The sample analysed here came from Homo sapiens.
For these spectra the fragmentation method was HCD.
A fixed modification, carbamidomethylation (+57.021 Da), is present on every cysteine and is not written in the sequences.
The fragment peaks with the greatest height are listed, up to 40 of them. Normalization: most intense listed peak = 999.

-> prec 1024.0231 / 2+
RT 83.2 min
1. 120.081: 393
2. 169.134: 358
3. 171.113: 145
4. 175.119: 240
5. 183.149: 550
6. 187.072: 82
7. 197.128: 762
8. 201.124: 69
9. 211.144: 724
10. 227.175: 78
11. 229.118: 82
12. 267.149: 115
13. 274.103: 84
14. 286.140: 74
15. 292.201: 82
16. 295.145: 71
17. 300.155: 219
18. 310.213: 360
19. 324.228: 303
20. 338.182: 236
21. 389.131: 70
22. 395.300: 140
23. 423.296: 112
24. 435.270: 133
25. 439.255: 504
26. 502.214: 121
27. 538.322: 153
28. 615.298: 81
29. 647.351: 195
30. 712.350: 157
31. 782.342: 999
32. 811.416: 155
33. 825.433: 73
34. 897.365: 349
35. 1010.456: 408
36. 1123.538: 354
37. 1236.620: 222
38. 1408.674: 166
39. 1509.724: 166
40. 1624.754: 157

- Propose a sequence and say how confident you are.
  {"VPLLDTGDIIIDGGNSEYR": "99%"}

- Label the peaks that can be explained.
    175.119 y1
  338.182 y2
  782.342 y7
  897.365 y8
  1010.456 y9
  1123.538 y10
  1236.620 y11
  1408.674 y13
  1509.724 y14
  1624.754 y15
  197.128 b2
  310.213 b3
  423.296 b4
  538.322 b5
  811.416 b8
  292.201 b3-H2O
  169.134 a2
  395.300 a4
  183.149 internal PL-CO
  201.124 internal LD-CO
  211.144 internal PL
  227.175 internal LL
  229.118 internal LD
  274.103 internal DTG
  286.140 internal GDI
  324.228 internal PLL
  389.131 internal DTGD
  439.255 internal PLLD